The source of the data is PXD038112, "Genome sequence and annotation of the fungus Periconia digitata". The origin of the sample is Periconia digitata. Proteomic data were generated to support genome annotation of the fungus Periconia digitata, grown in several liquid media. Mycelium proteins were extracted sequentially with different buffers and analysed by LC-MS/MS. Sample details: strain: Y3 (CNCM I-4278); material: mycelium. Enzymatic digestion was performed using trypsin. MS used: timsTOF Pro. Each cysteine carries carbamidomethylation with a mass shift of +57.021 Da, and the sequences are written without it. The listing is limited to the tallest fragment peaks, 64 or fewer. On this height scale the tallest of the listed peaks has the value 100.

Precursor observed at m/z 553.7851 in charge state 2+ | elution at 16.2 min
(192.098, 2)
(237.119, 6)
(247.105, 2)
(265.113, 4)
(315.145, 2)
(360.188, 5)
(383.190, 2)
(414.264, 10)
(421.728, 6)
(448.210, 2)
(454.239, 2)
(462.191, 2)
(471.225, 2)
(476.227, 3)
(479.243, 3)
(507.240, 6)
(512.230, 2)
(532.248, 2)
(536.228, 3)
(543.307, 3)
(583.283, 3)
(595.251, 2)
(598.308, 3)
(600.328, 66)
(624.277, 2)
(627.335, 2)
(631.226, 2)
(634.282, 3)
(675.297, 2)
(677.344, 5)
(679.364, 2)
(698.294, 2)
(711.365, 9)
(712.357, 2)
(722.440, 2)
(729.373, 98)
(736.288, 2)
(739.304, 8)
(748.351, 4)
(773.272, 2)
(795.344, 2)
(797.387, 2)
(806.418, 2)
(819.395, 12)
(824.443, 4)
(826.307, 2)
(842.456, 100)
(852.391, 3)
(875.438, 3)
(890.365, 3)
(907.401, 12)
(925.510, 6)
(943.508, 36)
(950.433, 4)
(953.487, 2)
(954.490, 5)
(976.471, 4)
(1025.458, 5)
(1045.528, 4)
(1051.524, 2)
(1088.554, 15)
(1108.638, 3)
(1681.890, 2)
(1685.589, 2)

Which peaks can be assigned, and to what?
414.264 y(4) | 543.307 y(5) +E | 600.328 y(6) +G | 729.373 y(7) +E | 842.456 y(8) +I | 421.728 y(8) 2+ | 943.508 y(9) +T | 265.113 b(2) +YT | 507.240 b(4) +IE | 711.365 y(7)-H2O | 712.357 y(7)-NH3 | 824.443 y(8)-H2O | 925.510 y(9)-H2O | 247.105 b(2)-H2O | 360.188 b(3)-H2O | 675.297 b(6)-H2O | 237.119 a(2) | 479.243 a(4) | 383.190 GEPV internal

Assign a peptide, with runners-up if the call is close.
YTIEGEPVAK (confidence 0.99)